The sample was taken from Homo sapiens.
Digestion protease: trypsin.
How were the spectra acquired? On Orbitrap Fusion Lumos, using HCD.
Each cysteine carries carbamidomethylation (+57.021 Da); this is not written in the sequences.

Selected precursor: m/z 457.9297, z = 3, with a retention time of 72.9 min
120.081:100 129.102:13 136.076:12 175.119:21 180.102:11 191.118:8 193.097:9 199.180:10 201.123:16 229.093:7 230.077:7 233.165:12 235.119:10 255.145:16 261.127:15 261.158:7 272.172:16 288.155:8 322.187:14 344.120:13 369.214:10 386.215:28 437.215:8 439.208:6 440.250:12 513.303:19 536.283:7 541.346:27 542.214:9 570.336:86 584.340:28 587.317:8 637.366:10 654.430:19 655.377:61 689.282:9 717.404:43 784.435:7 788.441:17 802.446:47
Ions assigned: 120.081 = imm. F | 570.336 = y5 | 655.377 = b7 | 802.446 = b8 | 717.404 = y6 | 584.340 = b6 | 386.215 = y3 | 175.119 = y1 | 513.303 = b5 | 788.441 = y7 | 255.145 = y2-NH3 | 272.172 = y2 | 201.123 = SL internal | 233.165 = FL-CO internal | 440.250 = PSLAA internal | 637.366 = b7-H2O | 369.214 = PSLA internal | 587.317 = PSLAAF internal | 261.158 = FL internal | 784.435 = b8-H2O
Best match: KSPSLAAFLANPR
Confidence: 99%
Monoisotopic mass: 1370.7670 Da
Error: +0.2 ppm
Intensity explained: 72%
Protein match: Galactose-3-O-sulfotransferase 4 (GAL3ST4, Q96RP7)
Residues: 181-193
Precursor neutral mass: 1370.767 Da